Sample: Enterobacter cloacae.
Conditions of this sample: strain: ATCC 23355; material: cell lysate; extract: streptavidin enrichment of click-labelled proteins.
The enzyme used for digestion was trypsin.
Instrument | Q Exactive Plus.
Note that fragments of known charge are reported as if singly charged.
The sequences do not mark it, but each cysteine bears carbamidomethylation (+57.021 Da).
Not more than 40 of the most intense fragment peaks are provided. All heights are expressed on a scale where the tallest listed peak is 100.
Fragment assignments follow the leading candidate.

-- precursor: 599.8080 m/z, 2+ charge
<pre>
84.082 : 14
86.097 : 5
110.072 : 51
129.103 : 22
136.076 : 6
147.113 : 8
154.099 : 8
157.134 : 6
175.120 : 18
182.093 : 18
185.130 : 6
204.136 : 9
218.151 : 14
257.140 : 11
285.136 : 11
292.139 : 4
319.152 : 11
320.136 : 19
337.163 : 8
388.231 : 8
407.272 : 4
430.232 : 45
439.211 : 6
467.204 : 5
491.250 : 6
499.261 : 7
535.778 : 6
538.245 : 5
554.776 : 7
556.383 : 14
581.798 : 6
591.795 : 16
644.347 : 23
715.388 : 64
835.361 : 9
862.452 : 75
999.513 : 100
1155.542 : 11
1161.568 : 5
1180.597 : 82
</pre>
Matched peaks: 999.513 -> y9, 862.452 -> y8, 715.388 -> y7, 110.072 -> imm(H), 644.347 -> y6, 320.136 -> b3-NH3, 175.120 -> y1, 182.093 -> b2-H2O, 257.140 -> HF-CO internal, 319.152 -> b3-H2O, 285.136 -> HF internal, 388.231 -> y4, 337.163 -> b3, 499.261 -> y5-NH3, 535.778 -> y10(2+), 467.204 -> b4-NH3, 538.245 -> b5-NH3
Candidates, best first:
1) QAHFAQQAAAR (very strong)
Precursor mass error: +1.0 ppm